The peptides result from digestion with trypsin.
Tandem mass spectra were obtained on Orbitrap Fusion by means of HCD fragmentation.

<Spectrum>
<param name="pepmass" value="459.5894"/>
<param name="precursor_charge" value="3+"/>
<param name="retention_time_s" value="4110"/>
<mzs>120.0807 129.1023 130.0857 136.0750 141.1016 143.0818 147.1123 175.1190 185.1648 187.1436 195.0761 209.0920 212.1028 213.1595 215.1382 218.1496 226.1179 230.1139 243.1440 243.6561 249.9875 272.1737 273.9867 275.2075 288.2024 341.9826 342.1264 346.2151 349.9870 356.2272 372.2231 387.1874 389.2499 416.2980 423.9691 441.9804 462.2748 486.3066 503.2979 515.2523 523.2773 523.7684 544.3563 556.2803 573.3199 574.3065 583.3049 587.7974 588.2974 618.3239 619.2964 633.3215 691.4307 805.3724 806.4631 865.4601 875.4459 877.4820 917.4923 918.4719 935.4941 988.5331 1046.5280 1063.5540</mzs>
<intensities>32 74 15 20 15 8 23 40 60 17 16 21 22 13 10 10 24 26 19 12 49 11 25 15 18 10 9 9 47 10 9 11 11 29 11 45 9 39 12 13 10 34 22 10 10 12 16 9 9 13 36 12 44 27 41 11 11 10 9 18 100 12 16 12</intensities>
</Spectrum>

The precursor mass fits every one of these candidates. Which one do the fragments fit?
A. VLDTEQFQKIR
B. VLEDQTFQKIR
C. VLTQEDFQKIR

VLTQEDFQKIR, option C.

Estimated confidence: high, 99%
Ions assigned: y1 = 175.1190, y2 = 288.2024, y3 = 416.2980, y4 = 544.3563, y5 = 691.4307, y5(2+) = 346.2151, y7 = 935.4941, y8 = 1063.5540, b2 = 213.1595, y7-H2O = 917.4923, y7-NH3 = 918.4719, y8-NH3 = 1046.5280, y8-H2O(2+) = 523.2773, y8-NH3(2+) = 523.7684, a2 = 185.1648, F immonium = 120.0807